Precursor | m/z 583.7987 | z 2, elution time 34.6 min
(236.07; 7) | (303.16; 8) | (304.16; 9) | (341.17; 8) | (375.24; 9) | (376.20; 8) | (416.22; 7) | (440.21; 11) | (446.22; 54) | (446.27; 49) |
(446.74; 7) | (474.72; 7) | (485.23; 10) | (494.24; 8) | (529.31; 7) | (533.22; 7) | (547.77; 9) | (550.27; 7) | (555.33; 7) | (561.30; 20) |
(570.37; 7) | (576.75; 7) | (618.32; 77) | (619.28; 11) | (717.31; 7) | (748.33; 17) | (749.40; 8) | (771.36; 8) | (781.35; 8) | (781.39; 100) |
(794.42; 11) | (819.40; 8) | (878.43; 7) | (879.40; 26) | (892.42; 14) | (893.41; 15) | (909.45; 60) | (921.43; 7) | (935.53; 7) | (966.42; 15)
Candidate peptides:
1. SGIQYGDASLR (99%)
Modified residues: none | Formula: C49H79N15O18 | Bonds covered: 7 of 10 | From protein: Ras-related protein Rab-4B (RAB4B, P61018) | Protein positions: 185-195 | Taxon: Homo sapiens | Observed mass: 1165.583 Da | Peptide ends: one end was not made by the enzyme | Order not shown by the fragments: S1-I3, L10-R11
Interpreted peaks:
ion	m/z
y7	781.39
y6	618.32
y8	909.45
y8-H2O^2+	446.22
y4	446.27
b9	879.40
y5	561.30
y8-NH3 isotope	893.41
y8-NH3	892.42
y3	375.24

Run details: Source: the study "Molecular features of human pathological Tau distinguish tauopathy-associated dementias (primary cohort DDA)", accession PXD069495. The biological source of the sample is Homo sapiens. Experimental condition: material: cerebral cortex; clinical group: Alzheimer disease; extract: sarkosyl-insoluble fraction. enzyme=trypsin. Spectra from timsTOF Pro.